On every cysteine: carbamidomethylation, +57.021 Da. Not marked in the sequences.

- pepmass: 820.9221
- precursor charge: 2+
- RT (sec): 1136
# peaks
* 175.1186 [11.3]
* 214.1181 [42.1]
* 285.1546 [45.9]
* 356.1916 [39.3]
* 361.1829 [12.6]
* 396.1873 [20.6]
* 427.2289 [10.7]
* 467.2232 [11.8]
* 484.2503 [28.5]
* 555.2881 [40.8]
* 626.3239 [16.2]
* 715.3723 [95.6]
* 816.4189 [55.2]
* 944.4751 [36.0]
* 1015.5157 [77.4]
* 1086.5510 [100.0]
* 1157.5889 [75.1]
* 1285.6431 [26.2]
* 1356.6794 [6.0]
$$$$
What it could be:
1. GNLAAGGRGVAQELDGR, 0.90
Modifications: none | Molecular formula: C66H113N25O24 | Monoisotopic mass: 1639.8390 Da | Precursor mass error: -5.7 ppm | Matched intensity: 39% | Bond coverage: 6 of 16 | Observed mass: 1639.830 Da | Order not fixed by the main ion series: G1-L3, G7-R8, G9-G16
Interpreted peaks: 175.1186 [y1]; 285.1546 [b3]; 356.1916 [b4]; 427.2289 [b5]; 467.2232 [b6-NH3]; 484.2503 [b6]; 944.4751 [y9]; 1157.5889 [y11]; 1285.6431 [y13]; 1356.6794 [y14]

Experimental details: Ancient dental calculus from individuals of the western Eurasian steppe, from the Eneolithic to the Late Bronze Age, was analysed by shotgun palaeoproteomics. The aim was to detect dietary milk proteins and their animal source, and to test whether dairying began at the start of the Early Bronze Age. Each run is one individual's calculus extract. Recorded for this sample: organism: Homo sapiens; material: dental calculus (ancient). Proteolytic enzyme: trypsin. Instrument: Q Exactive HF.